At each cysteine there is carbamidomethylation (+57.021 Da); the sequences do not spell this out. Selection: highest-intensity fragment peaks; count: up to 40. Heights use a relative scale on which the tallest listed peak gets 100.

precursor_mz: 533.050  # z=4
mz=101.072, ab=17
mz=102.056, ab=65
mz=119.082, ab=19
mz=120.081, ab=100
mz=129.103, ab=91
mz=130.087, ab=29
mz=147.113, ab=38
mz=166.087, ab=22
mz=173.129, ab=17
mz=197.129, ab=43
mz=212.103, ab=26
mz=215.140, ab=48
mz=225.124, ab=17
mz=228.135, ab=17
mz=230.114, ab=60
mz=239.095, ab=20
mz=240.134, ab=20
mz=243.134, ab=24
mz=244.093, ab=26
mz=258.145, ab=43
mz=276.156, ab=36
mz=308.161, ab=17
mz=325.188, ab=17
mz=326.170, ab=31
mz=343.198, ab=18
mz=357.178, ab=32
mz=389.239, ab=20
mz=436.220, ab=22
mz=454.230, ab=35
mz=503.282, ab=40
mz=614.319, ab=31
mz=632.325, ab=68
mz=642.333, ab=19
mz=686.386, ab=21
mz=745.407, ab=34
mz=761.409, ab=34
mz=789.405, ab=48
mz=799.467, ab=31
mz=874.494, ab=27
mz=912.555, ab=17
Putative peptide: ELTQIKQKVDSLLENLEK at M+1
Confidence: possible
Next best: ELTQIKQ[Deamidated]KVDSLLENLEK (unlikely)
Matched peaks for the leading candidate: 101.072 -> Imm-Q | 102.056 -> a1 | 129.103 -> y1-18 | 130.087 -> y1-17 | 147.113 -> y1 | 212.103 -> int(TQ-18) | 215.140 -> a2 | 225.124 -> b2-18 | 228.135 -> int(NL) | 230.114 -> int(TQ) | 243.134 -> b2 | 244.093 -> int(EN) | 258.145 -> y2-18 | 276.156 -> y2 | 325.188 -> int(LTQ-18) | 326.170 -> b3-18 | 343.198 -> int(LTQ) | 357.178 -> int(LEN) | 389.239 -> y3 | 454.230 -> b4-18 | 503.282 -> y4 | 614.319 -> y5-18 | 632.325 -> y5 | 745.407 -> y6

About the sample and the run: The sample originates from Homo sapiens. Sample details: material: peripheral blood mononuclear cells; treatment: inflammatory stimulation; extract: nuclear proteins; method: Q Exactive LC-MS/MS. Fragmentation was carried out by HCD.